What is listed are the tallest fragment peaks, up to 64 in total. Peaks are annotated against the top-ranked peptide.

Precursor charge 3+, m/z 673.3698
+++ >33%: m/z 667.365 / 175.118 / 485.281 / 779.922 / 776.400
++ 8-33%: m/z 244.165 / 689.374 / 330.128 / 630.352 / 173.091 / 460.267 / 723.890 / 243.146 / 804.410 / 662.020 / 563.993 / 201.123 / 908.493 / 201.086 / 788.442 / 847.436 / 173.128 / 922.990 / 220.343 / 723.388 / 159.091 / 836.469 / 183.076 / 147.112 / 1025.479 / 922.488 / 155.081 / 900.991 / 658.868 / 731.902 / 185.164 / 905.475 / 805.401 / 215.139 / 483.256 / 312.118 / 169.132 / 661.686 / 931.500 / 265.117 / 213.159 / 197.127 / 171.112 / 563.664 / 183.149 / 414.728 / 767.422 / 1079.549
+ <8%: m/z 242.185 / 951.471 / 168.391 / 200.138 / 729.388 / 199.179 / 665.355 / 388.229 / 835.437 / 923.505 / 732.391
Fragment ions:
159.091 → imm. W
173.091 → a2
175.118 → y1
183.076 → b2-H2O
185.164 → int. VL-CO
201.086 → b2
213.159 → int. VL
312.118 → b3-H2O
330.128 → b3
414.728 → y6++
460.267 → y3
483.256 → y7++
563.664 → y13+++
630.352 → y15+++
658.868 → y10-NH3++
667.365 → precursor-H2O+++
723.388 → y11-NH3++
723.890 → y11-NH3++ 13C
731.902 → y11++
779.922 → b13++
788.442 → y12++
836.469 → y13-NH3++
900.991 → y14-NH3++
922.488 → b15++
922.990 → b15++ 13C
Candidate: EAEILEVLRHPRDWVR
Confidence in the match: firm
Theoretical neutral mass: 2017.0857 Da; Share of listed intensity explained: 50%; Bonds covered: 9 of 15; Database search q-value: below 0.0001; Protein match: Oxygen-dependent coproporphyrinogen-III oxidase, mitochondrial (CPOX, P36551); Protein positions: 439-454; Taxon: Homo sapiens; Measured neutral mass: 2017.088 Da

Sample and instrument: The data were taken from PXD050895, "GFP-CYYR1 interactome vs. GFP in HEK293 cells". The sample material stems from Homo sapiens. Sample conditions: strain: HEK293; material: cell lysate; extract: GFP-Trap affinity pull-down. Digested with trypsin. The instrument was Q Exactive HF-X, and the fragmentation method was HCD.